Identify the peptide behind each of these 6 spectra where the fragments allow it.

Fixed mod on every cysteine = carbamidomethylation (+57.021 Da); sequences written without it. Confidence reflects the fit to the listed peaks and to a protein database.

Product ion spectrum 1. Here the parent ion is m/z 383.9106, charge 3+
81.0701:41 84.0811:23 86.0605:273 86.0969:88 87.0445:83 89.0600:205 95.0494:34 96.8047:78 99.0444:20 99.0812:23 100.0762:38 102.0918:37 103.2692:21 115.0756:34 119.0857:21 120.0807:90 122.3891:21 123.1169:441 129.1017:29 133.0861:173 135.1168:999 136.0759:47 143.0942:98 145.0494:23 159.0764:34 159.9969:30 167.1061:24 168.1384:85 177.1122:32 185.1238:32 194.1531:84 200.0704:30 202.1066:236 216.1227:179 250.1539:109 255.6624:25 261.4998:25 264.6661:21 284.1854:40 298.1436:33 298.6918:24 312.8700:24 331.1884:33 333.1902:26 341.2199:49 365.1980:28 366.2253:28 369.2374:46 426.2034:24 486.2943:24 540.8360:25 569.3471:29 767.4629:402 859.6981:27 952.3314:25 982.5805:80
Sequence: no reliable match

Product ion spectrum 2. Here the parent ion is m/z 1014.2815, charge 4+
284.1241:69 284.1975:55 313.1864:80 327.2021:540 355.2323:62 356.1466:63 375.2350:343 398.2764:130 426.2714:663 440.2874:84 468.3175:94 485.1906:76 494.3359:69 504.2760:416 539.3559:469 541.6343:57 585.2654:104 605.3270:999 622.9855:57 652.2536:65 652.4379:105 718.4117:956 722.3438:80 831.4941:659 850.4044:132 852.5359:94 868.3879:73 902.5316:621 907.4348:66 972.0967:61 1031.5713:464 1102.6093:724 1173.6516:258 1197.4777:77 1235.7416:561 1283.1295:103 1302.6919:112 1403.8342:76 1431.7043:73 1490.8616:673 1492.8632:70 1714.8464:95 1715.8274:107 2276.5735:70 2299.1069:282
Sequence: ALAAVLLQALDRPASPPAPSGSQQGPEEEAAEALLTETVR
ID confidence: very high, 99%
PTMs: none | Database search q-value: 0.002
Peak identities: 284.1241 int(GPE) | 284.1975 int(AVL) | 313.1864 int(LQA) | 327.2021 b4 | 355.2323 int(LLQ) | 356.1466 int(PEE) | 375.2350 y3 | 398.2764 a5 | 426.2714 b5 | 485.1906 int(PEEE) | 504.2760 y4 | 539.3559 b6 | 585.2654 int(PSGSQQ) | 605.3270 y5 | 652.4379 b7 | 718.4117 y6 | 831.4941 y7 | 902.5316 y8 | 1031.5713 y9 | 1102.6093 y10 | 1173.6516 y11 | 1235.7416 b12 | 1302.6919 y12 | 1403.8342 b14 | 1490.8616 b15 | 1714.8464 y16 | 2299.1069 y22

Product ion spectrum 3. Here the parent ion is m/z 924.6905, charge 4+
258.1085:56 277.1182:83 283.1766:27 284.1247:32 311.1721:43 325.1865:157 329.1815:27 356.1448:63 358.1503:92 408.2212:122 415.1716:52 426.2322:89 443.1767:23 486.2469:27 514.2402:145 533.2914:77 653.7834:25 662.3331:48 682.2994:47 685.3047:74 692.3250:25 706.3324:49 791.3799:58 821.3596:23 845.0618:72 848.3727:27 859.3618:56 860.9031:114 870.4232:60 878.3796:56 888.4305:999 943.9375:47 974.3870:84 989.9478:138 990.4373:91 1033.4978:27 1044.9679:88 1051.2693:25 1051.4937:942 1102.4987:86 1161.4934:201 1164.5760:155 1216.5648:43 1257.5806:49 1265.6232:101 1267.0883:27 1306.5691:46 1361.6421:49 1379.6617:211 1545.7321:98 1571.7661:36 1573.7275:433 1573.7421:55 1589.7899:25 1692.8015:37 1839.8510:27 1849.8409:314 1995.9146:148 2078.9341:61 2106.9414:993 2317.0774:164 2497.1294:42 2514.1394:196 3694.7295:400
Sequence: YGHGVSEEDKGFGPIFEEQPINTIYPEESLEGK
ID confidence: very high, 99%
PTMs: none | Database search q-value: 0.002
Peak identities: 258.1085 int(EQ) | 277.1182 int(FE) | 311.1721 int(INT-H2O) | 325.1865 int(PIN) | 329.1815 int(INT) | 356.1448 int(PEE) | 358.1503 b3 | 415.1716 b4 | 426.2322 int(PINT) | 443.1767 int(PEES) | 486.2469 a5 | 514.2402 b5 | 533.2914 y5 | 653.7834 b12^2 | 662.3331 y6 | 682.2994 b13^2 | 685.3047 int(PEESLE) | 791.3799 y7 | 859.3618 b8 | 860.9031 b16^2 | 870.4232 y8-H2O | 888.4305 y8 | 974.3870 b9 | 989.9478 b18^2 | 1044.9679 b19-H2O^2 | 1051.4937 y9 | 1164.5760 y10 | 1257.5806 b23-H2O^2 | 1265.6232 y11 | 1306.5691 b12 | 1379.6617 y12 | 1545.7321 a15 | 1573.7275 b15 | 1589.7899 y14 | 1849.8409 b17 | 2078.9341 a19 | 2106.9414 b19 | 2317.0774 b21 | 2514.1394 b23-H2O

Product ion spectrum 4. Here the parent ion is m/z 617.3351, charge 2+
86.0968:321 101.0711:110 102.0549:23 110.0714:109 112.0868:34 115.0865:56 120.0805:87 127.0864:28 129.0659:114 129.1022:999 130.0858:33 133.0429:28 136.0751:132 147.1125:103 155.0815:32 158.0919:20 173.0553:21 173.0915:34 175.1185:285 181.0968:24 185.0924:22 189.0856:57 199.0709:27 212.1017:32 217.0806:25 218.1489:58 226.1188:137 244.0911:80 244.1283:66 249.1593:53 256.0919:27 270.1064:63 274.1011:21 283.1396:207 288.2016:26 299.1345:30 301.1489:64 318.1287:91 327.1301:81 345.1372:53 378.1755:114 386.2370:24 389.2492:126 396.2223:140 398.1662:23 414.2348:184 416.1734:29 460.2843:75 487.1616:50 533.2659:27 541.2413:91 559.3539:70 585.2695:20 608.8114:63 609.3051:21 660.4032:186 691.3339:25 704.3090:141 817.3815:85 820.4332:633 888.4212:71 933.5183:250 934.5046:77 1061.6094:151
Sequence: unidentified

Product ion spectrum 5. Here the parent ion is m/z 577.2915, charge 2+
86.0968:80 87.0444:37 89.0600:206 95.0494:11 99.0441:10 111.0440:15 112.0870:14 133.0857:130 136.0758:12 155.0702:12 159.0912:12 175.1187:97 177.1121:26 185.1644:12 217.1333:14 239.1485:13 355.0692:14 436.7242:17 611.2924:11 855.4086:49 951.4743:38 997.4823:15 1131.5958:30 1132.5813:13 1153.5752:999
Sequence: no peptide assigned

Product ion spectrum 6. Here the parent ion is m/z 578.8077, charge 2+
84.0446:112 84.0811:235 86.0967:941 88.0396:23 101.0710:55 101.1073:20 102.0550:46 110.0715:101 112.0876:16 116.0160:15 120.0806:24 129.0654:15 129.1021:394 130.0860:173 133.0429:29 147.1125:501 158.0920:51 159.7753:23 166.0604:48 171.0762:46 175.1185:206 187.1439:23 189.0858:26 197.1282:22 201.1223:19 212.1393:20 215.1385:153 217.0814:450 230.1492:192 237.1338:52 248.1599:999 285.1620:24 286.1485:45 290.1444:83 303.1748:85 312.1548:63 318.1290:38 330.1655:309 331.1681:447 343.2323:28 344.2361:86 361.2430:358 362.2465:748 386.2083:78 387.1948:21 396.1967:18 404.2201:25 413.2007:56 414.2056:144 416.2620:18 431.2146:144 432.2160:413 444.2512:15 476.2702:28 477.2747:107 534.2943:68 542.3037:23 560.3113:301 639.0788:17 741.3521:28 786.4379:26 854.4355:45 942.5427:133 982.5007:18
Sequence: [+42.0106]-GDREQLLQR
ID confidence: low, 50%
Peak identities: 84.0446 Imm-E-H2O | 86.0967 Imm-L/I | 88.0396 Imm-D | 101.0710 Imm-Q | 102.0550 Imm-E | 112.0876 Imm-R-NH3 | 158.0920 y1-NH3 | 175.1185 y1 | 286.1485 y2-NH3 | 303.1748 y2 | 416.2620 y3 | 741.3521 b6 | 786.4379 y6 | 854.4355 b7 | 942.5427 y7 | 982.5007 b8

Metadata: The sample comes from Homo sapiens. Protease: trypsin. The spectra were recorded on Q Exactive. The peak lists were processed by MaxQuant, which moves fragments of known charge to their 1+ m/z.